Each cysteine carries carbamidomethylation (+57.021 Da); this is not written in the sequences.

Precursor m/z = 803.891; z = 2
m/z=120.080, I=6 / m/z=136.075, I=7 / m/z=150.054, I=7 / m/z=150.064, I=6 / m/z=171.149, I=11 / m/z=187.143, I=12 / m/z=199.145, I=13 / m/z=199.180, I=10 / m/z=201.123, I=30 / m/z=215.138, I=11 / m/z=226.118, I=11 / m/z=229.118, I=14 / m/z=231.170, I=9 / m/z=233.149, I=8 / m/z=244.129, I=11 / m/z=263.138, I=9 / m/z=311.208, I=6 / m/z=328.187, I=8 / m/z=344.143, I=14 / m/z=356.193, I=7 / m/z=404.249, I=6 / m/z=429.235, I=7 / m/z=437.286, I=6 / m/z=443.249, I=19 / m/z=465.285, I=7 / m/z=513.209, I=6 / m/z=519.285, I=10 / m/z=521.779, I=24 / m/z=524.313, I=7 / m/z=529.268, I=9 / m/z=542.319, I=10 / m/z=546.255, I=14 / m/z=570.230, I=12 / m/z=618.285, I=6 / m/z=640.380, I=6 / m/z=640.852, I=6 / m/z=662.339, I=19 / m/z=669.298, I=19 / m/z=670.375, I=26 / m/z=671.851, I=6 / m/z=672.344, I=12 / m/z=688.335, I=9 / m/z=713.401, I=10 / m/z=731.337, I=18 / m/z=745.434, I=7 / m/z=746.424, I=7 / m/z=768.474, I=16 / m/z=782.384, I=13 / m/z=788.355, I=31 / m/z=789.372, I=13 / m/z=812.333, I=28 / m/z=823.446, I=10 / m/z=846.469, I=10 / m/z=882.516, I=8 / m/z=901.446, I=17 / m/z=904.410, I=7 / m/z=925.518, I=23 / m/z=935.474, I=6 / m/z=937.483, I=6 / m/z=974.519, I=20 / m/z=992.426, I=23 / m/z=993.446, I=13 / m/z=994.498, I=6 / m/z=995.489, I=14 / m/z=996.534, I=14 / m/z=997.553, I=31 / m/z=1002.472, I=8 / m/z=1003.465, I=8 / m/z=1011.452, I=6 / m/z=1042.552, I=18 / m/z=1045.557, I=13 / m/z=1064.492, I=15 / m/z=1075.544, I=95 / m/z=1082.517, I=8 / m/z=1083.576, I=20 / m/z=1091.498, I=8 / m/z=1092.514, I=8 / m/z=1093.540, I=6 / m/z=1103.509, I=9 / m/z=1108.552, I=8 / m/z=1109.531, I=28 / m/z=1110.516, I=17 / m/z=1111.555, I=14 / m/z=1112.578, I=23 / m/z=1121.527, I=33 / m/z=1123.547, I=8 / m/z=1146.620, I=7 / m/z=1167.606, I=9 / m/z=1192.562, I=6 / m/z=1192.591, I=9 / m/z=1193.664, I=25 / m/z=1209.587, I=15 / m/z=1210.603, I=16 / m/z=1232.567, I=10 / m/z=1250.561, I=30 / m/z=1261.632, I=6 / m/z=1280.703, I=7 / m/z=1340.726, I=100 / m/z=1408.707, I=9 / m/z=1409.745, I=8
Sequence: AATIEGYLGPDYHVT
Probability: 0.99
Cleavages seen: 8 of 14
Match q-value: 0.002
Protein match: DNA topoisomerase 1 (topA, A0A0V8RZH2)
Position in protein: 15-29
Peptide ends: one end was not made by the enzyme
Fragment annotation:
- 136.075: Y immonium
- 201.123: y2-H2O
- 226.118: b3-H2O
- 244.129: b3
- 356.193: y3
- 688.335: b7-H2O
- 731.337: y6
- 788.355: y7
- 901.446: y8
- 1064.492: y9
- 1103.509: y10-H2O
- 1121.527: y10
- 1232.567: y11-H2O
- 1250.561: y11

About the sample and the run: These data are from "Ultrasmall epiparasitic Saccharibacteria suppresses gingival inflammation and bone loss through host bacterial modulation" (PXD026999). Species: Schaalia odontolytica. The study asks how association with the ultrasmall epibiont Saccharibacteria (TM7) changes its host bacterium Schaalia odontolytica XH001 and its ability to induce periodontal inflammation. Cell wall proteomes of XH001 cultures with and without the TM7 epibiont (5 biological replicates each) were compared by nanoLC-MS/MS. Conditions of this sample: material: cell wall; medium: brain heart infusion (BHI) broth; time: 24 h growth; extract: mutanolysin-released cell wall proteins. Peptides were produced with trypsin as the protease. The peptides were measured on Orbitrap Fusion.